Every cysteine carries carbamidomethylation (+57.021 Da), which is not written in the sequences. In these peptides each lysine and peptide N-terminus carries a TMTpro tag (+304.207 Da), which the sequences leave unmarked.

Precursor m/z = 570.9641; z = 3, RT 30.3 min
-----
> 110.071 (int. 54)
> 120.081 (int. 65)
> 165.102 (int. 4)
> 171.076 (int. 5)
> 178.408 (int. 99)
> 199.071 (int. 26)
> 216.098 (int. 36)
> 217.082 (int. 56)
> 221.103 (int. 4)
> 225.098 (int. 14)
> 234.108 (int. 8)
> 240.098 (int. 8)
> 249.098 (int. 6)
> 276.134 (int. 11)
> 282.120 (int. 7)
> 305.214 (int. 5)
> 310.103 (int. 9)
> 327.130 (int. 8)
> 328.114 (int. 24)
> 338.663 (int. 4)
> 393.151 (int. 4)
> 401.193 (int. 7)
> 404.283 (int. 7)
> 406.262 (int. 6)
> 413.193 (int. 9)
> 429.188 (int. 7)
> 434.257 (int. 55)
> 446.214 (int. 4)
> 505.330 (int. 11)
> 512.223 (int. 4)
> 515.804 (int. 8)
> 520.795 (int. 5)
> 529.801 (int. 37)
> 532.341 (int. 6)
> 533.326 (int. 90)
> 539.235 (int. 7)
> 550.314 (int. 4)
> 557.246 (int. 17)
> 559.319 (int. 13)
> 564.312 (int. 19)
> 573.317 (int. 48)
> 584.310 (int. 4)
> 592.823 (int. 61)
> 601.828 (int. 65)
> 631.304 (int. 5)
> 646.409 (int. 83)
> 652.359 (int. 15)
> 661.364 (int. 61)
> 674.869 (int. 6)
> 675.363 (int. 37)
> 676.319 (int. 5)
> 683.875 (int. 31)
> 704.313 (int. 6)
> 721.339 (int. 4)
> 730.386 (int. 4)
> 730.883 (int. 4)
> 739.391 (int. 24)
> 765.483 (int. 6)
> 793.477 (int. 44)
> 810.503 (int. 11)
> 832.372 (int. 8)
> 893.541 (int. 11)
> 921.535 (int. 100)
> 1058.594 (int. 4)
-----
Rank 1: EVLFQHSGFQQS
Confidence in the match: 99%
Lower-ranked matches: n/a
Chemical formula: C71[13C]7H116N18[15N]2O23 | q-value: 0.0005 | Organism: Homo sapiens | Measured neutral mass: 1709.870 Da | Stretches of unproven order: Q11-S12
Fragment matches:
-----
> 110.071 (int. 54) [imm. H]
> 120.081 (int. 65) [imm. F]
> 165.102 (int. 4) [n/a]
> 171.076 (int. 5) [n/a]
> 178.408 (int. 99) [n/a]
> 199.071 (int. 26) [n/a]
> 216.098 (int. 36) [y2-H2O]
> 217.082 (int. 56) [y2-NH3]
> 221.103 (int. 4) [n/a]
> 225.098 (int. 14) [HS internal]
> 234.108 (int. 8) [y2]
> 240.098 (int. 8) [n/a]
> 249.098 (int. 6) [n/a]
> 276.134 (int. 11) [FQ internal]
> 282.120 (int. 7) [HSG internal]
> 305.214 (int. 5) [cleaved tag]
> 310.103 (int. 9) [n/a]
> 327.130 (int. 8) [n/a]
> 328.114 (int. 24) [n/a]
> 338.663 (int. 4) [n/a]
> 393.151 (int. 4) [n/a]
> 401.193 (int. 7) [n/a]
> 404.283 (int. 7) [n/a]
> 406.262 (int. 6) [a1]
> 413.193 (int. 9) [FQH internal]
> 429.188 (int. 7) [HSGF internal]
> 434.257 (int. 55) [b1]
> 446.214 (int. 4) [n/a]
> 505.330 (int. 11) [a2]
> 512.223 (int. 4) [n/a]
> 515.804 (int. 8) [n/a]
> 520.795 (int. 5) [b6-H2O++]
> 529.801 (int. 37) [b6++]
> 532.341 (int. 6) [n/a]
> 533.326 (int. 90) [b2]
> 539.235 (int. 7) [n/a]
> 550.314 (int. 4) [n/a]
> 557.246 (int. 17) [n/a]
> 559.319 (int. 13) [n/a]
> 564.312 (int. 19) [b7-H2O++]
> 573.317 (int. 48) [b7++]
> 584.310 (int. 4) [n/a]
> 592.823 (int. 61) [b8-H2O++]
> 601.828 (int. 65) [b8++]
> 631.304 (int. 5) [n/a]
> 646.409 (int. 83) [b3]
> 652.359 (int. 15) [n/a]
> 661.364 (int. 61) [n/a]
> 674.869 (int. 6) [n/a]
> 675.363 (int. 37) [b9++]
> 676.319 (int. 5) [n/a]
> 683.875 (int. 31) [n/a]
> 704.313 (int. 6) [n/a]
> 721.339 (int. 4) [n/a]
> 730.386 (int. 4) [b10-H2O++]
> 730.883 (int. 4) [b10-NH3++]
> 739.391 (int. 24) [b10++]
> 765.483 (int. 6) [a4]
> 793.477 (int. 44) [b4]
> 810.503 (int. 11) [n/a]
> 832.372 (int. 8) [n/a]
> 893.541 (int. 11) [a5]
> 921.535 (int. 100) [b5]
> 1058.594 (int. 4) [b6]
-----

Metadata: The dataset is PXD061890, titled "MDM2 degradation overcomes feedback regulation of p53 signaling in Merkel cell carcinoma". The origin of the sample is Homo sapiens. Enzymatic digestion was performed using trypsin. The peptide ions were fragmented by HCD; the mass spectrometer was Orbitrap Fusion Lumos.